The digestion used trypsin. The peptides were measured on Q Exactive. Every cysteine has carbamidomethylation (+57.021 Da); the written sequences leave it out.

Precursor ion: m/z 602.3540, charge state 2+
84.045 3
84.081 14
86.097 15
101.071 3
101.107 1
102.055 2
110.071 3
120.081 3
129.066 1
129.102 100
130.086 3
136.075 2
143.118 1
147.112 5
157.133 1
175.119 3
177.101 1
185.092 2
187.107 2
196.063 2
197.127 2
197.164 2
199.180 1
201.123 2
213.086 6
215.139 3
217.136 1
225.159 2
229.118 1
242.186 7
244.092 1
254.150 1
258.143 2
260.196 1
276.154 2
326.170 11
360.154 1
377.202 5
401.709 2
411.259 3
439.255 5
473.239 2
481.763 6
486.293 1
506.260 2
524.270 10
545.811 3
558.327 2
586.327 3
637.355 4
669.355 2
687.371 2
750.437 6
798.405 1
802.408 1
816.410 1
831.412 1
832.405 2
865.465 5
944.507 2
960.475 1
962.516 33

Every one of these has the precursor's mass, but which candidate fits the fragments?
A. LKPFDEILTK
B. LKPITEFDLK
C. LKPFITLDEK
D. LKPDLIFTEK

D
Matches (b and y ions) = 6 for A, 9 for B, 7 for C and 11 for D.

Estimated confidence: 0.99
Peak assignments: 84.045 imm(E-H2O); 84.081 imm(K-NH3); 86.097 imm(L/I); 101.107 imm(K); 102.055 imm(E); 120.081 imm(F); 129.102 y1-H2O; 130.086 y1-NH3; 147.112 y1; 225.159 b2-NH3; 242.186 b2; 258.143 y2-H2O; 276.154 y2; 326.170 int. PDL; 377.202 y3; 439.255 int. PDLI; 481.763 y8++; 506.260 y4-H2O; 524.270 y4; 545.811 y9++; 637.355 y5; 687.371 int. PDLIFT; 750.437 y6; 865.465 y7; 944.507 y8-H2O; 962.516 y8